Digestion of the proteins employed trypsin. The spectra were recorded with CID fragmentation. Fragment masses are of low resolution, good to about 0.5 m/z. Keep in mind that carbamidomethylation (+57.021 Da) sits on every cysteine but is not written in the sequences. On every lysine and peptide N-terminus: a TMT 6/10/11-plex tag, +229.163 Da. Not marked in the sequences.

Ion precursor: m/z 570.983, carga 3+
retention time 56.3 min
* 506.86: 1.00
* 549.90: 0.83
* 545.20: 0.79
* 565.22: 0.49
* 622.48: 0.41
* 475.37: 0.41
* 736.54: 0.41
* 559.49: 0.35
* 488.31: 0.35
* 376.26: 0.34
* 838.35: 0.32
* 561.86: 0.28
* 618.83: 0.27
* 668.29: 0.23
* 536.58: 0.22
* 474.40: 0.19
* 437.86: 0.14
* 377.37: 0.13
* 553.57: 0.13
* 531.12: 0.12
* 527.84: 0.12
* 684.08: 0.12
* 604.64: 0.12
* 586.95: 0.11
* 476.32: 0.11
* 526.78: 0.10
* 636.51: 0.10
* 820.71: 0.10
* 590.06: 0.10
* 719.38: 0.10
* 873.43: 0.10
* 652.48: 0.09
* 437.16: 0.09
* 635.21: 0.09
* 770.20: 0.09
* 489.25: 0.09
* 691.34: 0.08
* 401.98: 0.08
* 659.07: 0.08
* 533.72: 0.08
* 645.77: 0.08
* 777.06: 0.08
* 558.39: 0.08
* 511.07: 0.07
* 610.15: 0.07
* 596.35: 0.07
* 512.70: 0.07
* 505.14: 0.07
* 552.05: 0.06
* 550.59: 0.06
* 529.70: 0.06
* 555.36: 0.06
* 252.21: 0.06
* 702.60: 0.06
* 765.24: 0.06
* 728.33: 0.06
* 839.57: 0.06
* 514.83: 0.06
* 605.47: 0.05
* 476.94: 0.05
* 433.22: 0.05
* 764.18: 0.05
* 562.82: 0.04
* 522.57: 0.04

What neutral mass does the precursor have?
The m/z less the proton mass (1.00728), all multiplied by 3, is 1709.927 Da.

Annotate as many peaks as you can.
y1 at 376.26, y2 at 475.37, y3 at 622.48, y4 at 736.54, y5 at 873.43, y5++ at 437.16, b4 at 691.34, b5 at 838.35, b6++ at 488.31, b7++ at 545.20, b8++ at 618.83, b9++ at 668.29, precursor-H2O+++ at 565.22, y2 M+1 at 476.32

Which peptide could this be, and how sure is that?
#1 WSSTFHNFVK [0.99]

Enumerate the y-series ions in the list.
y1, y2, y3, y4 and y5.

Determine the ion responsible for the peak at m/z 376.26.
m/z: 376.26 | Ion: y1 | Description: the last residue (K), charge 1+

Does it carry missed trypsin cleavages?
It has none.